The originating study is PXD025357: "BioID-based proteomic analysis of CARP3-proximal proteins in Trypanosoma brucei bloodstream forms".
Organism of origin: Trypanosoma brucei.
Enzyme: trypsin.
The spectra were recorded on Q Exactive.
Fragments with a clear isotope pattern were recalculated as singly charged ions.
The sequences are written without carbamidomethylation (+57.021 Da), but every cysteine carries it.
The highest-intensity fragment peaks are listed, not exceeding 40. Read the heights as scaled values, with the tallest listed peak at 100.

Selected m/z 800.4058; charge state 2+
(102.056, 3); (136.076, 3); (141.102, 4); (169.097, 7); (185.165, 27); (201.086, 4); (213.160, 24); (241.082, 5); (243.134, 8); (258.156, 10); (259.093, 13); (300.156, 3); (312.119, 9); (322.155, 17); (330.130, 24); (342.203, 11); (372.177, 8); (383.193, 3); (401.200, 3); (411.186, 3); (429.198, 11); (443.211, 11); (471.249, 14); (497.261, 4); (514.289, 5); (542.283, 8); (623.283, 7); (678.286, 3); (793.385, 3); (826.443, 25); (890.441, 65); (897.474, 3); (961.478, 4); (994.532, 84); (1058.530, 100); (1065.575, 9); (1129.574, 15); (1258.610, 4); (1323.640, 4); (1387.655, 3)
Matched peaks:
y2 +M[+15.9949]R	322.155
y5 +SVD	623.283
y7 +GL	793.385
y8 +P	890.441
y9 +A	961.478
y10 +P	1058.530
y11 +A	1129.574
y12 +E	1258.610
y13 +E	1387.655
b2 +VI	213.160
b3 +E	342.203
b4 +E	471.249
b5 +A	542.283
y2-CH4SO	258.156
y8-CH4SO	826.443
y9-CH4SO	897.474
y10-CH4SO	994.532
y11-CH4SO	1065.575
a2	185.165
a5	514.289
int. AP-CO	141.102
int. AP	169.097
int. EA	201.086
int. EE-H2O	241.082
int. IE	243.134
int. EE	259.093
int. EEA-H2O	312.119
int. EEA	330.130
int. IEE	372.177
int. IEEA	443.211
imm(E)	102.056
Sequences that fit:
1. VIEEAPAPGLSVDM[+15.9949]R (confidence 99%)
Mods: oxidation on M14
Backbone bonds with an ion: 9 of 14
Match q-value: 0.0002
Order not shown by the fragments: V1-I2, G9-L10, S11-D13, M14-R15